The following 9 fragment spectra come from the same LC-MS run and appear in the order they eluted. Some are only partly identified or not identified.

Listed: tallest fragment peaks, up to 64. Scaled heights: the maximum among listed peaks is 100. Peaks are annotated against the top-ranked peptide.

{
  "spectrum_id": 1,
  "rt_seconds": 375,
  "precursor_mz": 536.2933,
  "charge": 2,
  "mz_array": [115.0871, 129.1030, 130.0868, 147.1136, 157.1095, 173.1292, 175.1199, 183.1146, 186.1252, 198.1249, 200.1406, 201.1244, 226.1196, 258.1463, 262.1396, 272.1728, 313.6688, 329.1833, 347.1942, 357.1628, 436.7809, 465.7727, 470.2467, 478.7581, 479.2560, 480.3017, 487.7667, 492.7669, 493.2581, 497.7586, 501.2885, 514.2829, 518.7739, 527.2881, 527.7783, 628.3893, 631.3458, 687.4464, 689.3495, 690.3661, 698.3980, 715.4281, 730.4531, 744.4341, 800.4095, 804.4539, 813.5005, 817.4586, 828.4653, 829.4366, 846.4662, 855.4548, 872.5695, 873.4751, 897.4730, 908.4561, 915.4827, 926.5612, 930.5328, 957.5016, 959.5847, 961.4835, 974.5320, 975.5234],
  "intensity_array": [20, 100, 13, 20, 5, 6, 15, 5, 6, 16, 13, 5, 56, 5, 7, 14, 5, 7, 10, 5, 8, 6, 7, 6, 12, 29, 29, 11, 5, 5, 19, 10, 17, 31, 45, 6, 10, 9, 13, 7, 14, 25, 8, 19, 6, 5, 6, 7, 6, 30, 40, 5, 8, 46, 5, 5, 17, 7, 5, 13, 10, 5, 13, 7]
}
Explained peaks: 175.1199 = y1 +R, 272.1728 = y2 +P, 628.3893 = y5 +TVR, 715.4281 = y6 +S, 846.4662 = y7 +M, 974.5320 = y8 +Q, 487.7667 = y8^2, 226.1196 = b2 +PQ, 357.1628 = b3 +M, 800.4095 = b7, 897.4730 = b8 +P, 157.1095 = y1-H2O, 698.3980 = y6-NH3, 828.4653 = y7-H2O, 829.4366 = y7-NH3, 957.5016 = y8-NH3, 478.7581 = y8-H2O^2, 479.2560 = y8-NH3^2, 198.1249 = a2, 527.2881 = p-H2O^2, 527.7783 = p-NH3^2, 173.1292 = int TV-CO, 183.1146 = int TV-H2O, 201.1244 = int TV
Call: PQMSTVRPR
Est. probability: 0.99

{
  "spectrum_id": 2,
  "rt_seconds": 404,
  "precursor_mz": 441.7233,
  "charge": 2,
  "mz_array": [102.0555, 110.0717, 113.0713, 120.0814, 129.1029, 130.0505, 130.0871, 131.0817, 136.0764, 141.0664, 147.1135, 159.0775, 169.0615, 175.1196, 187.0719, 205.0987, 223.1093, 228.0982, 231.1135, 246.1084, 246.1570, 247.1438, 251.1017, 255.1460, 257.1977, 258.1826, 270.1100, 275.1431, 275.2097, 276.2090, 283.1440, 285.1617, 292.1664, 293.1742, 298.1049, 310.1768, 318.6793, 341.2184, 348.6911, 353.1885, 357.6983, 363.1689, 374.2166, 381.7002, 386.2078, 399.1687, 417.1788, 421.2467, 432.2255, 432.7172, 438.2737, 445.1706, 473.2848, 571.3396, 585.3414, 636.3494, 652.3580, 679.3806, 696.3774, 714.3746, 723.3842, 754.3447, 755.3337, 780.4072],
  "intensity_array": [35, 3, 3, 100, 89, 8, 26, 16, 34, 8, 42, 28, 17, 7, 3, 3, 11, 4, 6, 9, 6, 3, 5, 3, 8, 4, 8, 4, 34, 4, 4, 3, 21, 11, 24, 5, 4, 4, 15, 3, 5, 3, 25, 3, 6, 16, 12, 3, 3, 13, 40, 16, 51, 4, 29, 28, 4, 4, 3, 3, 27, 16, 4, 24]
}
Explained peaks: no ion series assigned
Call: no confident match

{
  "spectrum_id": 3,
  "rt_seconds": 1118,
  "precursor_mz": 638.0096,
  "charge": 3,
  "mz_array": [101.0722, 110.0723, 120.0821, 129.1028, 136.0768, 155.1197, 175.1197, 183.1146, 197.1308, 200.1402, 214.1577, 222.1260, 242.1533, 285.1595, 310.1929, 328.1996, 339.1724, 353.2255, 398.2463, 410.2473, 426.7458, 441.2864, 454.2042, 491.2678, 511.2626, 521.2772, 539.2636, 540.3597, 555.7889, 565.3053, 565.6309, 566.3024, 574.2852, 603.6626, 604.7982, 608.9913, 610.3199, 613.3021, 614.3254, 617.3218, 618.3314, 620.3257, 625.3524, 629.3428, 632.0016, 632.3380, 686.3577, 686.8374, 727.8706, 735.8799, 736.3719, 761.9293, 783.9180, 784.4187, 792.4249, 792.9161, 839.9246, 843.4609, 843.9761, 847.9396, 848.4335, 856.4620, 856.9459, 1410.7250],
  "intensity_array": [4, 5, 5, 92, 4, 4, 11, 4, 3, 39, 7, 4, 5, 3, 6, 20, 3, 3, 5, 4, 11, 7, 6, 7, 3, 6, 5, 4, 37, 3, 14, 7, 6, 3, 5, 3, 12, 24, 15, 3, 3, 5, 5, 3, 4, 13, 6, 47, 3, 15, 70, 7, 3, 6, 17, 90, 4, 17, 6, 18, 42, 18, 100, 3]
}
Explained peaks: 175.1197 = y1 +R, 426.7458 = y7^2, 491.2678 = y8^2 +E, 555.7889 = y9^2 +E, 613.3021 = y10^2 +N(deam), 686.8374 = y11^2 +F, 736.3719 = y12^2 +V, 792.9161 = y13^2 +I, 856.9459 = y14^2 +Q, 200.1402 = b2 +AK, 328.1996 = b3 +Q, 441.2864 = b4 +I, 847.9396 = y14-H2O^2, 848.4335 = y14-NH3^2, 183.1146 = b2-NH3, 310.1929 = b3-H2O, 632.0016 = p-H2O^3, 632.3380 = p-NH3^3, 214.1577 = int QI-CO, 242.1533 = int QI, 101.0722 = Q immonium, 110.0723 = H immonium, 120.0821 = F immonium
Call: AKQIVFN(deam)EEARHALER
Est. probability: 0.99

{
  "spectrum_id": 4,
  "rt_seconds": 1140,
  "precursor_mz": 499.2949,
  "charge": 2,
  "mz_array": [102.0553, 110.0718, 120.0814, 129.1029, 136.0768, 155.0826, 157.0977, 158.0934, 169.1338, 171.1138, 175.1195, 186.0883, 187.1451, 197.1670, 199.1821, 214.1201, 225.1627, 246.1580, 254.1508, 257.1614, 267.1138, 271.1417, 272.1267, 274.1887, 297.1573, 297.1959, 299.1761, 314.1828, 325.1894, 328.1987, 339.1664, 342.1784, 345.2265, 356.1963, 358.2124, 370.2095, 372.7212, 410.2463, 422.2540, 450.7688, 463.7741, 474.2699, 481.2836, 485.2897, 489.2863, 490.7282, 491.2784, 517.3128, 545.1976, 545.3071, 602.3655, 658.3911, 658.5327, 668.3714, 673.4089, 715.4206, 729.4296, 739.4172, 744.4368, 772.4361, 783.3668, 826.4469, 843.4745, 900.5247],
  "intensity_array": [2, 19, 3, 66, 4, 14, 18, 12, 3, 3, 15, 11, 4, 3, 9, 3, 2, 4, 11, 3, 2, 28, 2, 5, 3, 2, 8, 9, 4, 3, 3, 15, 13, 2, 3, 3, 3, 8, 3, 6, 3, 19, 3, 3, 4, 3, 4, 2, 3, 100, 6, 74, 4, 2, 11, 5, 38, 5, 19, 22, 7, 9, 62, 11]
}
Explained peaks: 175.1195 = y1 +R, 246.1580 = y2 +A, 602.3655 = y5 +DKL, 673.4089 = y6 +A, 744.4368 = y7 +A, 372.7212 = y7^2, 422.2540 = y8^2 +V, 900.5247 = y9 +G, 450.7688 = y9^2, 155.0826 = b2 +PG, 254.1508 = b3 +V, 325.1894 = b4 +A, 158.0934 = y1-NH3, 328.1987 = y6-H2O^2, 297.1959 = a4
Call: PGVAADKLAR
Est. probability: 0.55
Next best: PGAVADKLAR, 0.10; something else, 0.35

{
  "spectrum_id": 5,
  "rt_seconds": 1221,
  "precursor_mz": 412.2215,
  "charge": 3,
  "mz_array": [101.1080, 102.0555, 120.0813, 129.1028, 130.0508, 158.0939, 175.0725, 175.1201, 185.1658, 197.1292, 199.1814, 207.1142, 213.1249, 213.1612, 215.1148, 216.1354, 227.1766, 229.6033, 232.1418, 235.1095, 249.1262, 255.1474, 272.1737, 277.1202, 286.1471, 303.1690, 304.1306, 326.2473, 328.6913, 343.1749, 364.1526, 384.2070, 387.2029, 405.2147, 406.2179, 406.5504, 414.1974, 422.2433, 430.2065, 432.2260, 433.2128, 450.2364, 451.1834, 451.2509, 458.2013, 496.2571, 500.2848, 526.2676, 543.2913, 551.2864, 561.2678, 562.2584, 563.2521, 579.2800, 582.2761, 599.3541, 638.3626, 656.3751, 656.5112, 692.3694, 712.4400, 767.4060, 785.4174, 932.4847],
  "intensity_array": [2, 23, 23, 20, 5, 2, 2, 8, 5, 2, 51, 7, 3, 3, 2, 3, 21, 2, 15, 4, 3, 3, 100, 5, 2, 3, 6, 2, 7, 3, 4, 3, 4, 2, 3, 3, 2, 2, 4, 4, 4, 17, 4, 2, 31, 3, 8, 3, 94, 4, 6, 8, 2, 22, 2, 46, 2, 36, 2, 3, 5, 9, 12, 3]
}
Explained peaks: 175.1201 = y1 +R, 232.1418 = y2 +G, 343.1749 = y3 +E(-h2o), 430.2065 = y4 +S, 543.2913 = y5 +L, 656.3751 = y6 +L, 328.6913 = y6^2, 785.4174 = y7 +E, 932.4847 = y8 +F, 216.1354 = b2 +KS, 303.1690 = b3 +S, 450.2364 = b4 +F, 579.2800 = b5 +E, 692.3694 = b6 +L, 158.0939 = y1-NH3, 215.1148 = y2-NH3, 526.2676 = y5-NH3, 638.3626 = y6-H2O, 767.4060 = y7-H2O, 384.2070 = y7-H2O^2, 432.2260 = b4-H2O, 433.2128 = b4-NH3, 561.2678 = b5-H2O, 562.2584 = b5-NH3, 101.1080 = a1, 422.2433 = a4, 551.2864 = a5, 406.2179 = p-H2O^3, 175.0725 = int SS, 199.1814 = int LL-CO, 207.1142 = int SF-CO, 227.1766 = int LL, 235.1095 = int SF, 249.1262 = int FE-CO, 277.1202 = int FE, 364.1526 = int SFE, 451.1834 = int SSFE, 102.0555 = E immonium, 120.0813 = F immonium, 406.5504 = p-H2O^3+i
Call: KSSFELLSE(-h2o)GR
Est. probability: 0.50
Next best: KSSFELLS(-h2o)EGR, 0.40

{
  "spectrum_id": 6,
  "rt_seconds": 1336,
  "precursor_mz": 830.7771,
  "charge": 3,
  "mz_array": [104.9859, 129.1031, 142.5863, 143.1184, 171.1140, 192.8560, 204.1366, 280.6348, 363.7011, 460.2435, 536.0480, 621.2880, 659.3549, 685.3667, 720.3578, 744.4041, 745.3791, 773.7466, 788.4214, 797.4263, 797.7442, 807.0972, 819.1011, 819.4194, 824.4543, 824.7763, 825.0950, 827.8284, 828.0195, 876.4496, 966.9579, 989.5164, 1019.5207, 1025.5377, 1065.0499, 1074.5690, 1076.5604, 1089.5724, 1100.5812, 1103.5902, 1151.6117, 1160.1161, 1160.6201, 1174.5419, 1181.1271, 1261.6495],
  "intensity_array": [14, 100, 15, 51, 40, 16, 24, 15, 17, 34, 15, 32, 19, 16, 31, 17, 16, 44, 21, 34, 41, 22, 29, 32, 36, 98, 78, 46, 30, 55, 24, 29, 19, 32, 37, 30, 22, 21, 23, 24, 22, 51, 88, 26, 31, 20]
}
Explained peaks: 204.1366 = y2 +GK, 621.2880 = y7, 720.3578 = y8 +V, 819.4194 = y9 +V, 876.4496 = y10 +G, 1076.5604 = y12 +SL, 1261.6495 = y14 +GQ, 1025.5377 = y20^2, 1103.5902 = y22^2 +GV, 1160.6201 = y23^2 +N, 807.0972 = y24^3 +V, 171.1140 = b2 +AV, 1100.5812 = b22^2, 129.1031 = y1-H2O, 1151.6117 = y23-H2O^2, 143.1184 = a2, 824.7763 = p-H2O^3, 825.0950 = p-NH3^3
Call: AVNGVN(deam)FRLEKGQSLGVVGESGSGK
Est. probability: 0.30
Next best: AVNGVNFR(cit)LEKGQSLGVVGESGSGK, 0.25; AVNGVNFRLEKGQ(deam)SLGVVGESGSGK, 0.15; AVNGVNFRLEKGQSLGVVGESGSGK selected as M+1, 0.10; something else, 0.20

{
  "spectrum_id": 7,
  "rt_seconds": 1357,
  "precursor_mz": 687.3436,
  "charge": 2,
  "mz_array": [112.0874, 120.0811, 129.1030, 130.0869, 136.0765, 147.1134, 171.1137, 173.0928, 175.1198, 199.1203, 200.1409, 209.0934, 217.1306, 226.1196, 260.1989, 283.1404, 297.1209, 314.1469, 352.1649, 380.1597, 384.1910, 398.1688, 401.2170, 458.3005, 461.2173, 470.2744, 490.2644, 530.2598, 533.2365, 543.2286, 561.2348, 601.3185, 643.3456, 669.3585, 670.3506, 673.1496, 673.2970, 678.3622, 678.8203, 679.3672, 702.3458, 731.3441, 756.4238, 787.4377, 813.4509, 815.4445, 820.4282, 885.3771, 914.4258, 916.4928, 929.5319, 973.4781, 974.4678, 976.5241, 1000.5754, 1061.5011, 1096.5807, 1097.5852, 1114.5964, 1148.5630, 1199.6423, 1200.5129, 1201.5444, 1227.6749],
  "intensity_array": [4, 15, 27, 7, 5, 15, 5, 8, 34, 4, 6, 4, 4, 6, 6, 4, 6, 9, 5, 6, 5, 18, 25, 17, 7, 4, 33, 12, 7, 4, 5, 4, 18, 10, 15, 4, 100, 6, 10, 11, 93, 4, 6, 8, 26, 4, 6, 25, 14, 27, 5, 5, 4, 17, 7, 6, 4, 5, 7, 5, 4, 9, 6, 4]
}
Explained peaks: 175.1198 = y1 +R, 401.2170 = y3 +PE, 530.2598 = y4 +E, 643.3456 = y5 +L, 756.4238 = y6 +L, 813.4509 = y7 +G, 976.5241 = y8 +Y, 1148.5630 = y10 +GD, 226.1196 = b2 +KN(-nh3), 283.1404 = b3 +G, 398.1688 = b4 +D, 561.2348 = b5 +Y, 731.3441 = b7 +GL, 973.4781 = b9 +LE, 384.1910 = y3-NH3, 209.0934 = b2-NH3, 380.1597 = b4-H2O, 543.2286 = b5-H2O, 533.2365 = a5, 112.0874 = R-NH3 immonium, 136.0765 = Y immonium
Call: KN(-nh3)GDYGLLEPER
Est. probability: 0.75
Next best: something else, 0.25

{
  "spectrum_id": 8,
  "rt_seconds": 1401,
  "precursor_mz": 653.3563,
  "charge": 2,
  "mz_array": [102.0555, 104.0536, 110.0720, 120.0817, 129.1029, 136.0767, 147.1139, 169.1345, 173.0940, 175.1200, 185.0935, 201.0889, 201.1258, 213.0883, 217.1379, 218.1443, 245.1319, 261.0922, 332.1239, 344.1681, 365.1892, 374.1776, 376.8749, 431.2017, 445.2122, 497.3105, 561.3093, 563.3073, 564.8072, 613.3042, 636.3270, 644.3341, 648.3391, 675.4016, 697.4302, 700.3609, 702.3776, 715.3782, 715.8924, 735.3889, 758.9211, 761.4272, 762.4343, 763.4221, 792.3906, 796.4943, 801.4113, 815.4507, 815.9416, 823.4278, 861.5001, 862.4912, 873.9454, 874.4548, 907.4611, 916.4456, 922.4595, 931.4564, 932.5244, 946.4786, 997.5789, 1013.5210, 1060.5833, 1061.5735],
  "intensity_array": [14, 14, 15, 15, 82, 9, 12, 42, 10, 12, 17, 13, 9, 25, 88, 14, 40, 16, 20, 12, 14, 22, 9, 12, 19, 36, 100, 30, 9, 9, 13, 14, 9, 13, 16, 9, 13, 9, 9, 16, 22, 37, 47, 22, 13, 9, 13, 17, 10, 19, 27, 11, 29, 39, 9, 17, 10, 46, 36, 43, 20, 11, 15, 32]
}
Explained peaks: 147.1139 = y1 +K, 365.1892 = y3 +M(ox)A, 561.3093 = y5 +PV, 761.4272 = y7 +SI, 1060.5833 = y10 +EAV, 245.1319 = b2 +IM, 374.1776 = b3 +E, 445.2122 = b4 +A, 129.1029 = y1-H2O, 201.1258 = y2-NH3, 497.3105 = y5-CH4SO, 697.4302 = y7-CH4SO, 796.4943 = y8-CH4SO, 613.3042 = b6-H2O, 217.1379 = a2, 644.3341 = p-NH3^2, 344.1681 = int PVM(ox), 431.2017 = int MEAV, 102.0555 = E immonium, 104.0536 = M immonium, 762.4343 = y7+i
Call: IMEAVSIPVM(ox)AK selected as M+1
Est. probability: 0.99

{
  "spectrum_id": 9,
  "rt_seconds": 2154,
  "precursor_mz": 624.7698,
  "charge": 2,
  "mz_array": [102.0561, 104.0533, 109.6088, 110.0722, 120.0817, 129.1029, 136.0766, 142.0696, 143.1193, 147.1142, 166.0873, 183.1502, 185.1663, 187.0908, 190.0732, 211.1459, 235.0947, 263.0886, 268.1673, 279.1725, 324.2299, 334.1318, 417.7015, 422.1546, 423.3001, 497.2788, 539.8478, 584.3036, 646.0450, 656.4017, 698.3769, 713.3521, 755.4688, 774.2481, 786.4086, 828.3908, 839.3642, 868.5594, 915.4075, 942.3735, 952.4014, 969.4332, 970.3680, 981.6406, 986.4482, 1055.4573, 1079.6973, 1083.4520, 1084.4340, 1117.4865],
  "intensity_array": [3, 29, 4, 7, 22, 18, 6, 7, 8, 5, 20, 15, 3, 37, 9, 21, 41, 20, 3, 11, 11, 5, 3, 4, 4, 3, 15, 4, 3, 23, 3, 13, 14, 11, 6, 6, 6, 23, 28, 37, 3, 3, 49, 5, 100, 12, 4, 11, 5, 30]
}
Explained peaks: 166.0873 = y1 +F, 279.1725 = y2 +L, 713.3521 = y6, 828.3908 = y7 +D, 915.4075 = y8 +S, 986.4482 = y9 +A, 1117.4865 = y10 +M, 263.0886 = b2 +MM, 334.1318 = b3 +A, 774.2481 = b7, 970.3680 = b9 +PV, 1083.4520 = b10 +L, 235.0947 = a2, 942.3735 = a9, 1055.4573 = a10, 104.0533 = M immonium, 120.0817 = F immonium
Call: MMASDESPVLF + a sodium ion in place of a proton (+21.982 Da) (site open)
Est. probability: 0.90

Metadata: Taxon: Acididesulfobacillus acetoxydans. Recorded for this sample: strain: DSM 29876; material: cells; medium: anoxic basal medium with glycerol and yeast extract; time: mid-exponential phase; treatment: sulfate as electron acceptor (20 mM sulfate). Proteolysis was carried out with trypsin. How were the spectra acquired? On Orbitrap Exploris 480, using HCD.